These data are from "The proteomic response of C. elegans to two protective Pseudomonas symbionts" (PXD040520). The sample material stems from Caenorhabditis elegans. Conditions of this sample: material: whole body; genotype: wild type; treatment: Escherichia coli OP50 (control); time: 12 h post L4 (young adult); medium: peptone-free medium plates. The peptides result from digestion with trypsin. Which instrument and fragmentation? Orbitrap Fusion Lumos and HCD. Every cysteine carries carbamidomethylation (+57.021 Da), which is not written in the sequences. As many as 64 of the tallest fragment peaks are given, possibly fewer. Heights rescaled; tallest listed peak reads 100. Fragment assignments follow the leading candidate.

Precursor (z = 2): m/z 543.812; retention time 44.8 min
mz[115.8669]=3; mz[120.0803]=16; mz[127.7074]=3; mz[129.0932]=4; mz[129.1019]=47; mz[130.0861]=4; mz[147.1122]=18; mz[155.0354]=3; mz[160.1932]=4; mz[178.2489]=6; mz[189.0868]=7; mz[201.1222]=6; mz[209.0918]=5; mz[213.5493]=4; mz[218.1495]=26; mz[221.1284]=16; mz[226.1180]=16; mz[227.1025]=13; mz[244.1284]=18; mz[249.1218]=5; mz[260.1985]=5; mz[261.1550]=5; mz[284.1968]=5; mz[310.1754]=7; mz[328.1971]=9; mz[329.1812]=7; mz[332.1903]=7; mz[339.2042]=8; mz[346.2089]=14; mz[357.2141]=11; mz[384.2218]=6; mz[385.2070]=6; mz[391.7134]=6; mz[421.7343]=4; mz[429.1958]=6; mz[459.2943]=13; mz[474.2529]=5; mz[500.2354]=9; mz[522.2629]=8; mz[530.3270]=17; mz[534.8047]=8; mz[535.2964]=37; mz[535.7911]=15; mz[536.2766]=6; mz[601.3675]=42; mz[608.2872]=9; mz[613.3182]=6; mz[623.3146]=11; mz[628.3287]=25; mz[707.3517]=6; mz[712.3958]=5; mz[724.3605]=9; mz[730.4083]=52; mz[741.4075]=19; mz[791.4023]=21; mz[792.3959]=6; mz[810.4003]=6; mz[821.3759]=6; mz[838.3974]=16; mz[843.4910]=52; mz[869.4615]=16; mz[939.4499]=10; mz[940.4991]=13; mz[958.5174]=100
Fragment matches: 147.1122 = y1 +K, 218.1495 = y2 +A, 346.2089 = y3 +Q, 459.2943 = y4 +L, 530.3270 = y5 +A, 601.3675 = y6 +A, 730.4083 = y7 +E, 843.4910 = y8 +I, 958.5174 = y9 +D, 244.1284 = b2 +KD, 357.2141 = b3 +I, 628.3287 = b6 +EAA, 741.4075 = b7 +L, 869.4615 = b8 +Q, 940.4991 = b9 +A, 129.1019 = y1-H2O, 130.0861 = y1-NH3, 201.1222 = y2-NH3, 328.1971 = y3-H2O, 329.1812 = y3-NH3, 712.3958 = y7-H2O, 226.1180 = b2-H2O, 227.1025 = b2-NH3, 339.2042 = b3-H2O, 534.8047 = prec-H2O²⁺, 535.2964 = prec-NH3²⁺, 384.2218 = int(AALQ), 385.2070 = int(IEAA), 429.1958 = int(DIEA)
Possible peptides:
- KDIEAALQAK (99%)
Mods: none; Share of listed intensity explained: 70%; Backbone bonds with an ion: 9 of 9; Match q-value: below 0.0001; Protein: Glutathione peroxidase 2 (gpx-2, O62327); Species: Caenorhabditis elegans; Measured neutral mass: 1085.609 Da; Residues the ladder does not order: none